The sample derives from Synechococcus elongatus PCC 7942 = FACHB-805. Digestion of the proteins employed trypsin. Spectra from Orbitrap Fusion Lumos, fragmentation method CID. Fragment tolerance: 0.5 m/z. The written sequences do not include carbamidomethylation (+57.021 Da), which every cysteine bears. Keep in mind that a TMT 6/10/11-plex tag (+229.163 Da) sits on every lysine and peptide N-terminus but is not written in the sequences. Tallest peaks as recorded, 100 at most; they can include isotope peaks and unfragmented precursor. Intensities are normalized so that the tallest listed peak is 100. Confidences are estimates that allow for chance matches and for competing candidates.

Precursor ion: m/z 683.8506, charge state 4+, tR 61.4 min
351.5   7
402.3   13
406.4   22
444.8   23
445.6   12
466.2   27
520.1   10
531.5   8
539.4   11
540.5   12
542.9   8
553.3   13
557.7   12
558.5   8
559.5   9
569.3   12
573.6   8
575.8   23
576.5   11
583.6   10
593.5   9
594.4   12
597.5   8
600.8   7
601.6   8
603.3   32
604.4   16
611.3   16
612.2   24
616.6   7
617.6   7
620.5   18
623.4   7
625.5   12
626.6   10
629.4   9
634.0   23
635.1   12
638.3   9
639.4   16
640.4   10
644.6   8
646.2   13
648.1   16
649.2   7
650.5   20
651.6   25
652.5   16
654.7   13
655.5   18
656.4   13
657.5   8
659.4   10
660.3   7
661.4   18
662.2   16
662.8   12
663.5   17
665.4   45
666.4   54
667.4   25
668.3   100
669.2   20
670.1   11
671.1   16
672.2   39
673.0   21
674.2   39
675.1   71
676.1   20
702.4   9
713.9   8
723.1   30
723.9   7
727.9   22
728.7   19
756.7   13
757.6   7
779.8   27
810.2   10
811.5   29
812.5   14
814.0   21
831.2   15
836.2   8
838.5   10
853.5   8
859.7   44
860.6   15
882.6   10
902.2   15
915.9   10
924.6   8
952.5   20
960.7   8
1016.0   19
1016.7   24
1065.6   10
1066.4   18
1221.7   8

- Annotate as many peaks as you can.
  466.2 [y4+], 603.3 [y5+], 831.2 [y7+], 902.2 [y8+], 810.2 [y14++], 402.3 [b2+], 531.5 [b3+], 444.8 [b4++], 601.6 [b7++], 665.4 [b8++], 723.1 [b9++], 859.7 [b11++], 915.9 [b12++], 1016.0 [b14++], 1065.6 [b15++], 702.4 [y6+ or y12++], 604.4 [y5+ 13C]

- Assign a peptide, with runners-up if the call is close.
  TAEKPESQDLCLAEVHGSM[Oxidation]R (prob. 99%)

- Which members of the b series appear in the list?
  b2, b3, b4, b7, b8, b9, b11, b12, b14 and b15.

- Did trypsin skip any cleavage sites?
  Zero missed sites.